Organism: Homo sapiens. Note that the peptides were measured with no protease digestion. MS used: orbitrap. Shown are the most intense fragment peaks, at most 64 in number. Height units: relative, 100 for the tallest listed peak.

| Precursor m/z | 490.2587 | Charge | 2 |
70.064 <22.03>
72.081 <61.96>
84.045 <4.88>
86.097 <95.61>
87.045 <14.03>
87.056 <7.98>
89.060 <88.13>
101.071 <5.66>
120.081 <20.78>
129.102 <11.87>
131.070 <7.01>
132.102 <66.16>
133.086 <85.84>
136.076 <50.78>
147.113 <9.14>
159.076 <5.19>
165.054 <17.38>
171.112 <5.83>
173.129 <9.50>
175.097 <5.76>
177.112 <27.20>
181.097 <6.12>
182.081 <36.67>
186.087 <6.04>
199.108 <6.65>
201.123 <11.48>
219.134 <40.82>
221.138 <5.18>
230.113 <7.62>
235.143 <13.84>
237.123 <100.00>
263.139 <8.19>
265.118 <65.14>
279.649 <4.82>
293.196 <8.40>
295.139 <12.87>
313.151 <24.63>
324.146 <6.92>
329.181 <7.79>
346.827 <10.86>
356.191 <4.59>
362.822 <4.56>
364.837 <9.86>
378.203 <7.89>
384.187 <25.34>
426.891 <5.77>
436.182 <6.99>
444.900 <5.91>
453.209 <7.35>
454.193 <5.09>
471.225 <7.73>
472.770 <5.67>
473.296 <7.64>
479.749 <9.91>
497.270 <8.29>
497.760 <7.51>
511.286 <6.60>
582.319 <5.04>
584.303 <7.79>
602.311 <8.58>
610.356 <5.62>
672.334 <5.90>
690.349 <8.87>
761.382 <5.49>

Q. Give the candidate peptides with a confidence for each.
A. TYLPTNASL (near certain)

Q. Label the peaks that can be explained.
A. imm P 70.06, imm L/I 86.10, imm N 87.06, y(1) 132.10, imm Y 136.08, internal AS 159.08, internal PT-28 171.11, internal PT-18 181.10, internal NA 186.09, internal PT 199.11, y(2)-18 201.12, y(2) 219.13, a(2) 237.12, b(2) 265.12, internal PTN-18 295.14, internal PTN 313.15, b(3) 378.20, internal PTNA 384.19, y(6)-18 584.30, y(6) 602.31, b(6)-18 672.33, b(6) 690.35, b(7) 761.38

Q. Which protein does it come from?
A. Receptor tyrosine-protein kinase erbB-2 (ERBB2, P04626), residues 63 to 71.